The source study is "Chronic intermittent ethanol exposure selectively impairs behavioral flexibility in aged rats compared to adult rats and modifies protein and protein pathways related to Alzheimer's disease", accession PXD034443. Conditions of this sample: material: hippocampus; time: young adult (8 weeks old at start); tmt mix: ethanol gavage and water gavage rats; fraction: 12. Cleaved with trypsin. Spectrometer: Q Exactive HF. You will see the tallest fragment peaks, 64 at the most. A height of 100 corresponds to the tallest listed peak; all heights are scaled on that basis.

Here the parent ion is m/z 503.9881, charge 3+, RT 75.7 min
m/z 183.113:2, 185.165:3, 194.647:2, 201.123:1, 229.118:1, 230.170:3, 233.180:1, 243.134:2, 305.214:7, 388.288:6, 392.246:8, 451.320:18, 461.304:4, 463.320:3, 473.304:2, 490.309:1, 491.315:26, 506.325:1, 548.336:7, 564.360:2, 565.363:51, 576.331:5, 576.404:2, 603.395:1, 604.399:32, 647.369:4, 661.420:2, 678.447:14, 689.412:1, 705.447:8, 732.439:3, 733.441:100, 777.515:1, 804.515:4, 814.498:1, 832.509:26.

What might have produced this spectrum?
(+304.21)-SVLEVINK(+304.21) (confidence 0.99)

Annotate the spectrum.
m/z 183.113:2 ?, 185.165:3 ?, 194.647:2 ?, 201.123:1 int. EV-CO, 229.118:1 int. EV, 230.170:3 ?, 233.180:1 ?, 243.134:2 int. LE, 305.214:7 intact tag, 388.288:6 ?, 392.246:8 b1, 451.320:18 y1, 461.304:4 ?, 463.320:3 a2, 473.304:2 b2-H2O, 490.309:1 ?, 491.315:26 b2, 506.325:1 ?, 548.336:7 y2-NH3, 564.360:2 ?, 565.363:51 y2, 576.331:5 ?, 576.404:2 a3, 603.395:1 ?, 604.399:32 b3, 647.369:4 ?, 661.420:2 y3-NH3, 678.447:14 y3, 689.412:1 ?, 705.447:8 a4, 732.439:3 ?, 733.441:100 b4, 777.515:1 y4, 804.515:4 a5, 814.498:1 b5-H2O, 832.509:26 b5.

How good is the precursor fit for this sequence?
m/z calculated: 503.9881. Resulting error: +0.1 ppm.

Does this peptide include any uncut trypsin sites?
No, none.

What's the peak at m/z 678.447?
m/z 678.447 is identified as y3, representing the last 3 residues (INK), charge 1+.